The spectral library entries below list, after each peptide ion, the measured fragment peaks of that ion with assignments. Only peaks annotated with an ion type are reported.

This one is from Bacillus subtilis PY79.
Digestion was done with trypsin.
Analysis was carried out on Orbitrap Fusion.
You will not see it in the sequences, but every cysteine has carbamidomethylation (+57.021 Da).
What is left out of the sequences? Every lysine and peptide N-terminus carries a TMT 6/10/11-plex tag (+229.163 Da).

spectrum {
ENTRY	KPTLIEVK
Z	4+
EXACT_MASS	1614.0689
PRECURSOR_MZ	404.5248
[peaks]
102.055,38 "immonium E"
230.171,303 "tag ion"
376.277,489 "y1"
475.346,260 "y2"
559.434,96 "a1"
586.378,77 "y3-18"
587.430,223 "b1"
604.389,171 "y3"
684.482,40 "b2"
757.534,385 "a3"
767.523,121 "b3-18"
785.533,697 "b3"
870.618,999 "a4"
898.615,649 "b4"
983.705,110 "a5"
1011.700,141 "b5"
1140.742,53 "b6"
}
Match confidence: 0.99